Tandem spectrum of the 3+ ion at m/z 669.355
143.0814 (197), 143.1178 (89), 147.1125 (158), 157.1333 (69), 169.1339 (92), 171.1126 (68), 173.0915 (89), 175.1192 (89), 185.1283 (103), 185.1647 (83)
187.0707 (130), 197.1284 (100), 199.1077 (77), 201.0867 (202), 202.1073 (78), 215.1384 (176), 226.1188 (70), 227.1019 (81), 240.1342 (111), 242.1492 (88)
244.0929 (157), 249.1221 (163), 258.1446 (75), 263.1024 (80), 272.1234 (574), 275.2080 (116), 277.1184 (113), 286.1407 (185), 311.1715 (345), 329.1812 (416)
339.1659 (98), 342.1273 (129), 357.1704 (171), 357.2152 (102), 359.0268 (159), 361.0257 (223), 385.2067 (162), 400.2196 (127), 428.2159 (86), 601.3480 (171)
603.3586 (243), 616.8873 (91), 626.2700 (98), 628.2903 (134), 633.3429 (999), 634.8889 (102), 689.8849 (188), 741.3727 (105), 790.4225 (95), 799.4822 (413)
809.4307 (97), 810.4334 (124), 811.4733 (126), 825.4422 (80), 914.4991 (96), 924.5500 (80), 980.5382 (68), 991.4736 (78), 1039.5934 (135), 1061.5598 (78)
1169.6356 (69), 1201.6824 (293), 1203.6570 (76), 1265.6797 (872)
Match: AN[+0.9840]GLAAEIPEDLYM[+15.9949]LIKK
ID confidence: near certain
Alternative assignments: none close
Modifications: deamidation on N2 and oxidation on M14
Monoisotopic mass: 2005.0442 Da
Share of listed intensity explained: 55%
Backbone bonds with an ion: 11 of 17
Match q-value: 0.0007
Precursor neutral mass: 2005.043 Da
Order taken from the database: A1-N2, A6-E7, P9-E10, Y13-I16
Fragment assignments: {"633.3429": "y10(2+)", "1265.6797": "y10", "272.1234": "int AAE", "329.1812": "a4", "1201.6824": "y10-CH4SO", "689.8849": "y11(2+)", "286.1407": "int N[+0.9840]GL", "601.3480": "y10-CH4SO(2+)", "357.1704": "b4", "385.2067": "int LAAE", "147.1125": "y1", "244.0929": "b3", "1039.5934": "y8", "628.2903": "b7", "187.0707": "b2", "342.1273": "int PED", "400.2196": "a5", "811.4733": "y6", "275.2080": "y2", "741.3727": "b8", "339.1659": "b4-H2O", "242.1492": "int GLA", "428.2159": "b5", "825.4422": "y14(2+)", "924.5500": "y7"}

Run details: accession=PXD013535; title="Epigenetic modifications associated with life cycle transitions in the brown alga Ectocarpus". The sample was obtained from Ectocarpus siliculosus. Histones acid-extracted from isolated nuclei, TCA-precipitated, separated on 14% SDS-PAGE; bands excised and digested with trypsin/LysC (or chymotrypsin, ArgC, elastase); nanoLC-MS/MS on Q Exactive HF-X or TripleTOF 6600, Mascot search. Experimental condition: strain: Ec32; material: histones from isolated nuclei; extract: acid-extracted histones, SDS-PAGE gel band, protease digest. Peptides were produced with trypsin as the protease. Instrument: Q Exactive HF-X; fragmentation: HCD.